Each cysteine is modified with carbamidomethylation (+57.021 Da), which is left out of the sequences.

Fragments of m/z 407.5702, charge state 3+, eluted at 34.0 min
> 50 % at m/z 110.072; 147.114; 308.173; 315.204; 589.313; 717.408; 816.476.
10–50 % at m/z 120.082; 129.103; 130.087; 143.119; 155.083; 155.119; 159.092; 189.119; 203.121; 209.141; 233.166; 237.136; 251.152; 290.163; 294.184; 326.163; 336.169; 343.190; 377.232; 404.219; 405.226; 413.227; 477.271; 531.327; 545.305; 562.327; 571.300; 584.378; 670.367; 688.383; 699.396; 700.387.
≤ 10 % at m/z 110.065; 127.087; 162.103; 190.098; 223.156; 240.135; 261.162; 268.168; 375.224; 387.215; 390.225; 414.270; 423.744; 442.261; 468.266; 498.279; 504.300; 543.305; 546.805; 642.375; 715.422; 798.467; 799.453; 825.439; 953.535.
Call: PGLHVWRVEK
How sure: 0.99
Runners-up: none
Matched intensity: 60%
Protein match: Macrophage-capping protein (CAPG, P40121)
Protein positions: 19-28
Species: Homo sapiens
Order not fixed by the main ion series: V8-E9
Interpreted peaks: 110.072 imm H, 127.087 a2, 129.103 y1-18, 130.087 y1-17, 147.114 y1, 155.083 b2, 159.092 imm W, 209.141 int. HV-28, 223.156 int. LH-28, 237.136 int. HV, 251.152 int. LH, 268.168 b3, 308.173 int. GLH, 343.190 int. WR, 375.224 y3, 377.232 a4, 387.215 b4-18, 405.226 b4, 423.744 b7^2+, 442.261 int. VWR, 468.266 y7-18^2+, 477.271 y7^2+, 504.300 b5, 531.327 y4, 562.327 y9^2+, 571.300 int. WRVE, 699.396 y5-18, 700.387 y5-17, 717.408 y5, 798.467 y6-18, 799.453 y6-17, 816.476 y6, 953.535 y7

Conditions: Derived from Homo sapiens. Fragmented by HCD.